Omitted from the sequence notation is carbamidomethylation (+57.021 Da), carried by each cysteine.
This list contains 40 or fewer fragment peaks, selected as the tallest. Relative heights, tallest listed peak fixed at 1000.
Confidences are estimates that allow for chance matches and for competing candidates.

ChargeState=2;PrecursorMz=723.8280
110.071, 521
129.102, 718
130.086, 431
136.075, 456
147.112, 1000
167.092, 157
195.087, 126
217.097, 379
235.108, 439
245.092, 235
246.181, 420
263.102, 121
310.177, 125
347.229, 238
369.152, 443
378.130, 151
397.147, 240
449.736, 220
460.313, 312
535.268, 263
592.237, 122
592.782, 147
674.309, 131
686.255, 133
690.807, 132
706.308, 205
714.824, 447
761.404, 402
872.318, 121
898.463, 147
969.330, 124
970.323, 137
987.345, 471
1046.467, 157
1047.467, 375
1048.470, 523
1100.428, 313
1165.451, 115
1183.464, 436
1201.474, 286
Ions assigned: y1 +K at 147.11 | y2 +V at 246.18 | y3 +T at 347.23 | y4 +I at 460.31 | y7 +GED at 761.40 | y8 +H at 898.46 | y8^2 at 449.74 | y10^2 +GN at 535.27 | y11^2 +D at 592.78 | y12^2 +Y at 674.31 | b2 +(+42.01)-GY at 263.10 | b3 +D at 378.13 | b6 +GNH at 686.26 | b8 +GE at 872.32 | b9 +D at 987.35 | b10 +I at 1100.43 | b11 +T at 1201.47 | y1-18 at 129.10 | y1-17 at 130.09 | b2-18 at 245.09 | b9-18 at 969.33 | b9-17 at 970.32 | b11-18 at 1183.46 | b11-18^2 at 592.24 | a2 at 235.11 | p-18^2 at 714.82 | internal HG-28 at 167.09 | internal HG at 195.09 | Imm-H at 110.07 | Imm-Y at 136.08
Call: (+42.01)-GYDGNHGEDITVK
How sure: 0.75

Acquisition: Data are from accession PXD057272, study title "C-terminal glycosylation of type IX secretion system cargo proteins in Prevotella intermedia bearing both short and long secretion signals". Species sampled: Prevotella intermedia ATCC 25611 = DSM 20706. Conditions of this sample: strain: ATCC 25611; medium: brain-heart infusion and tryptic soy broth with hemin, vitamin K and cysteine; time: 24 h growth. Proteolytic enzyme: trypsin. The mass spectrometer was Orbitrap Fusion Lumos.